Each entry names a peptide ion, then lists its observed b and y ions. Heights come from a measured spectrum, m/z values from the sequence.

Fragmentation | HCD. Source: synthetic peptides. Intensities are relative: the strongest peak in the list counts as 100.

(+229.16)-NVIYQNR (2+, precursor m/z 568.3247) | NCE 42
175.119 100 y1
289.162 3 y2
344.213 13 b1
417.220 1 y3
443.282 18 b2
556.366 18 b3
580.284 3 y4
693.368 3 y5
719.429 6 b4
792.436 3 y6
847.488 2 b5

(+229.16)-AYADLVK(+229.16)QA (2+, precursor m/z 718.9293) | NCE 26
610.376 67 b7^2+
650.335 67 b4
674.405 100 b8^2+
787.524 67 y5

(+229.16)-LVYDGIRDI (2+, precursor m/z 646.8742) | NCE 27
247.129 4 y2
343.254 18 b1
442.323 13 b2
523.813 23 b7^2+
573.336 100 y5
581.327 35 b8^2+
605.386 5 b3
688.362 3 y6
720.413 84 b4
777.434 7 b5
890.518 6 b6
950.494 10 y8

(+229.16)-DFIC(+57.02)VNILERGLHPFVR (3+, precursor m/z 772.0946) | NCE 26
175.119 100 y1
345.197 33 b1
491.291 33 y8^2+
518.309 67 y4
605.350 33 b3
765.380 33 b4
825.473 33 y7
830.458 33 b12^2+
898.988 100 b13^2+
978.492 33 b6
985.543 67 y16^2+
1021.048 33 b15^2+
1070.582 67 b16^2+

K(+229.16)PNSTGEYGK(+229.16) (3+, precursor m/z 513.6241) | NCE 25
298.684 26 y3^2+
328.700 9 b4^2+
363.205 2 y4^2+
376.276 15 y1
379.224 12 b5^2+
391.716 2 y5^2+
407.735 17 b6^2+
433.297 100 y2
442.240 6 y6^2+
455.318 18 b2
472.256 66 b7^2+
485.756 3 y7^2+
542.777 2 y8^2+
553.788 31 b8^2+
569.361 11 b3
582.298 6 b9^2+
591.304 3 y9^2+
596.361 81 y3
656.393 8 b4
725.403 19 y4
757.441 11 b5
782.425 45 y5
814.462 8 b6
883.472 7 y6
943.505 17 b7
970.504 2 y7
1084.547 2 y8

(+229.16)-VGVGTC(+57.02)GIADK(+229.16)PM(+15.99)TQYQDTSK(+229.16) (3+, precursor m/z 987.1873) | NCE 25
329.239 18 b1
376.276 6 y1
386.260 5 b2
463.308 5 y2
485.328 11 b3
542.350 3 b4
564.355 27 y3
643.398 5 b5
679.382 6 y4
722.353 10 y10^2+
758.932 39 b11^2+
803.428 3 b6
807.441 8 y5
860.450 2 b7
880.976 5 b13^2+
900.982 100 y11^2+
931.499 6 b14^2+
958.495 10 y12^2+
970.504 10 y6
973.534 8 b8
994.014 10 y13^2+
995.529 11 b15^2+
1044.571 5 b9
1077.060 6 b16^2+
1079.067 5 y15^2+
1098.563 5 y7
1141.090 5 b17^2+
1159.082 3 y16^2+
1159.598 61 b10
1198.603 29 b18^2+
1199.611 10 y8
1209.606 5 y17^2+
1238.117 13 y18^2+
1249.127 2 b19^2+
1292.643 3 b20^2+
1316.162 18 y20^2+
1443.699 8 y10
1516.856 3 b11

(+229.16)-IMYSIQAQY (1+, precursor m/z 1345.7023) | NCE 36
343.254 64 b1
474.295 71 b2
637.358 61 b3
724.390 100 b4
837.474 25 b5
965.533 31 b6
1036.570 10 b7

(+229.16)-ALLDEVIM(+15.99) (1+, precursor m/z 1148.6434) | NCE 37
166.053 3 y1
279.137 2 y2
301.207 41 b1
414.291 51 b2
527.375 24 b3
642.402 100 b4
771.445 98 b5
870.513 38 b6
983.597 8 b7

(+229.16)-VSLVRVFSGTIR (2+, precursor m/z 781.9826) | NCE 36
175.119 100 y1
288.203 12 y2
329.239 34 b1
446.272 5 y4
468.275 2 y8^2+
529.355 17 b3
533.304 7 y5
574.351 5 y10^2+
617.867 6 y11^2+
628.423 15 b4
638.385 14 b10^2+
680.373 5 y6
694.927 22 b11^2+
779.441 16 y7
784.524 10 b5
1174.715 5 b9
1234.727 3 y11
1275.762 6 b10

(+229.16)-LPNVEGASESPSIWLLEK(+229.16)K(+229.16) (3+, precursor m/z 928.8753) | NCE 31
343.254 69 b1
367.270 14 y2^2+
376.276 14 y1
488.334 7 y4^2+
544.876 7 y5^2+
554.350 3 b3
637.915 14 y6^2+
653.418 10 b4
694.458 3 y7^2+
733.534 10 y2
782.461 14 b5
786.500 21 y9^2+
830.016 17 y10^2+
839.482 3 b6
862.576 14 y3
894.537 3 y11^2+
910.520 14 b7
938.053 10 y12^2+
973.572 3 y13^2+
975.660 24 y4
997.552 3 b8
1002.083 24 y14^2+
1066.604 17 y15^2+
1088.744 14 y5
1116.138 7 y16^2+
1126.594 10 b9
1173.159 3 y17^2+
1205.175 10 b18^2+
1213.626 21 b10
1221.686 100 y18^2+
1274.824 17 y6
1397.711 3 b12
1510.795 7 b13
1571.993 10 y9

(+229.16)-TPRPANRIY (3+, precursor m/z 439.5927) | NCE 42
182.081 28 y1
292.690 25 b3^2+
295.165 3 y2
331.218 100 b1
367.203 9 y6^2+
376.734 8 b5^2+
433.756 22 b6^2+
451.266 4 y3
493.780 11 y8^2+
565.309 17 y4
568.349 8 b8^2+
636.346 30 y5
733.399 82 y6
866.505 5 b6

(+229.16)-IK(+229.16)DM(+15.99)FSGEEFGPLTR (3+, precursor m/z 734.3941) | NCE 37
175.119 30 y1
276.167 4 y2
343.254 12 b1
350.760 6 b2^2+
408.273 100 b3^2+
481.791 4 b4^2+
486.303 6 y4
543.325 12 y5
555.325 4 b5^2+
598.841 4 b6^2+
627.352 3 b7^2+
690.393 23 y6
691.873 8 b8^2+
756.394 12 b9^2+
815.539 3 b3
819.436 13 y7
829.929 3 b10^2+
858.439 12 b11^2+
929.964 1 y14^2+
948.479 4 y8
1005.500 17 y9
1014.032 3 b14^2+
1092.532 14 y10
1239.600 9 y11
1386.636 3 y12